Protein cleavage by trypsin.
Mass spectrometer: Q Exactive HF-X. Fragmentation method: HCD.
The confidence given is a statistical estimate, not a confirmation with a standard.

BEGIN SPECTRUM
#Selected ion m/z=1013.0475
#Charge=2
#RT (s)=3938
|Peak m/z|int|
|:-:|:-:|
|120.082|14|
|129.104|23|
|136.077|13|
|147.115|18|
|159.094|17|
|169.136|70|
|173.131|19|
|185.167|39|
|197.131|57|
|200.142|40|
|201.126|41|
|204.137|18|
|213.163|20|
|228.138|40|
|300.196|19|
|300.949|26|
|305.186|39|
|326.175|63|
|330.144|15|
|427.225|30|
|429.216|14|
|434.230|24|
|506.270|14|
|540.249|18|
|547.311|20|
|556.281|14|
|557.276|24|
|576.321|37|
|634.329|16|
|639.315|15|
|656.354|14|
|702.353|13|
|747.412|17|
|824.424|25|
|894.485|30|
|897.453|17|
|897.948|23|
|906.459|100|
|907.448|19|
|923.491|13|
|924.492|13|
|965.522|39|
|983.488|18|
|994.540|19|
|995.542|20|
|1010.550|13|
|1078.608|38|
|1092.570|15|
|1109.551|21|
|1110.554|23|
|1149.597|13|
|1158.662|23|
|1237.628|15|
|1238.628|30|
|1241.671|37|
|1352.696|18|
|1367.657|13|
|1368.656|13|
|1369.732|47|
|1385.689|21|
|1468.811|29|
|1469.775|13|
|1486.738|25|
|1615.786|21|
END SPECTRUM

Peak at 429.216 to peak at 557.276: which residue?
The step is 128.060; glutamine (Q) has residue mass 128.059 and matches it.

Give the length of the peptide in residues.
17 amino acid residues.

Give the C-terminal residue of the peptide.
Lysine (K)

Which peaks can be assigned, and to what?
ion	m/z
y1 +K	147.115
y4 +EVM	506.270
y5 +Q	634.329
y6 +L	747.412
y7 +F	894.485
y8 +A	965.522
y9 +L	1078.608
y10 +Y	1241.671
y11 +Q	1369.732
y12 +V	1468.811
b2 +NL	228.138
b4 +SN	429.216
b5 +Q	557.276
y1-H2O	129.104
y11-NH3	1352.696
b5-NH3	540.249
b6-NH3	639.315
a2	200.142
internal SNQ	330.144
immonium F	120.082
immonium Y	136.077

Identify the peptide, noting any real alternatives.
NLSNQVQYLAFLQEVMK
Conf.: 90%
Close rivals: none